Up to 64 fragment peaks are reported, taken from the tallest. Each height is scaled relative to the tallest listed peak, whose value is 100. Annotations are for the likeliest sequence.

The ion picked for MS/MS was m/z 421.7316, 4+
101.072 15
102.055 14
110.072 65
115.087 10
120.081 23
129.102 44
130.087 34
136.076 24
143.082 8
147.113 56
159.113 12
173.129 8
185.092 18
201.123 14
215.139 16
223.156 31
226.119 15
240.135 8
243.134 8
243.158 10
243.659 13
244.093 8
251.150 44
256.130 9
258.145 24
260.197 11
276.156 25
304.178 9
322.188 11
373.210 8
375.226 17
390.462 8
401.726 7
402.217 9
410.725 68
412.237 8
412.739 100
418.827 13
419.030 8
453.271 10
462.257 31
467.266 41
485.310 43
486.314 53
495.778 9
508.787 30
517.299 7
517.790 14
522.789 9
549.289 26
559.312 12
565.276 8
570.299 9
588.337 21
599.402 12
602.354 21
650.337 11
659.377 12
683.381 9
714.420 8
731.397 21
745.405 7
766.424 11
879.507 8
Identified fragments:
* 102.06 = immonium E
* 110.07 = immonium H
* 129.10 = y1-H2O
* 130.09 = y1-NH3
* 147.11 = y1
* 215.14 = int(LT)
* 223.16 = a2
* 251.15 = b2
* 258.15 = y2-H2O
* 276.16 = y2
* 304.18 = b3-H2O
* 322.19 = b3
* 375.23 = y3
* 402.22 = b7-NH3++
* 410.73 = b7++
* 462.26 = y4
* 467.27 = b8++
* 508.79 = b9-H2O++
* 517.79 = b9++
* 549.29 = y5
* 559.31 = b10-H2O++
* 650.34 = y6
Hits: {"HLALNRDLTTSSVEK": "almost certain"}
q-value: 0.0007 | Observed mass: 1682.897 Da | Specificity: one end was not made by the enzyme | Residues whose order the peaks leave open: H1-L2, L4-D7

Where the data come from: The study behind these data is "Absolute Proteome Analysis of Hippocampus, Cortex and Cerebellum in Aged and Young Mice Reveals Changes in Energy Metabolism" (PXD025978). Taxon: Mus musculus. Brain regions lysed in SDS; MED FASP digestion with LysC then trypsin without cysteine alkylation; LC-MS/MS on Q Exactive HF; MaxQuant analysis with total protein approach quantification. Enzyme: trypsin. Instrument = Q Exactive HF; fragmentation = HCD.